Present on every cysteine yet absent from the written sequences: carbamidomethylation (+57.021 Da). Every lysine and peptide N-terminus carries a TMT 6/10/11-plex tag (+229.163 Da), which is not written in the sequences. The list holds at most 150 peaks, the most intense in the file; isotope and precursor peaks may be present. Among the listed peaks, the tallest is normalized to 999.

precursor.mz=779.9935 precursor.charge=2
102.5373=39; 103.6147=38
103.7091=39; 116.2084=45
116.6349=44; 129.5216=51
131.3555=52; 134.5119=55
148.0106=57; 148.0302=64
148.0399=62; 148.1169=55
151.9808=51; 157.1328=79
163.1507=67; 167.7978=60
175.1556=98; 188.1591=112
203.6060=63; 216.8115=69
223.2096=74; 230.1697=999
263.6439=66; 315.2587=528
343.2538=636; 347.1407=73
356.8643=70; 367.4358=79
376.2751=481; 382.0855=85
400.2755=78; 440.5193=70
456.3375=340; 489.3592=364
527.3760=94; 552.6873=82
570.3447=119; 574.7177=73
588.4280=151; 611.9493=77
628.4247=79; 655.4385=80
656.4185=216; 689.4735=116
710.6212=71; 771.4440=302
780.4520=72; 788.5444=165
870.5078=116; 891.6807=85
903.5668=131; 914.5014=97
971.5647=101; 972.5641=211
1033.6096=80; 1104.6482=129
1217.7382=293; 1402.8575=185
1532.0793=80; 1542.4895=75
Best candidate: ILAEDVTVLK
Estimated confidence: very strong
Alternative assignments: none
Mods: only the fixed ones
Calculated mass: 1557.9747 Da
Mass error: -1.5 ppm
Protein: Nesprin-2 (Syne2, Q6ZWQ0)
Precursor neutral mass: 1557.972 Da
Order taken from the database: none
Interpreted peaks: 230.1697 is cleaved tag | 315.2587 is a1 | 343.2538 is b1 | 376.2751 is y1 | 456.3375 is b2 | 489.3592 is y2 | 527.3760 is b3 | 588.4280 is y3 | 628.4247 is a4 | 656.4185 is b4 | 689.4735 is y4 | 771.4440 is b5 | 788.5444 is y5 | 870.5078 is b6 | 903.5668 is y6 | 971.5647 is b7

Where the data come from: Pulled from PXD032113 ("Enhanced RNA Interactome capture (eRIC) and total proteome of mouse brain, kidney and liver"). Species of origin: Mus musculus. Sample conditions: strain: C57BL/6J; genotype: wild type. Proteolysis was carried out with trypsin. What were the spectra measured on? Orbitrap Fusion Lumos.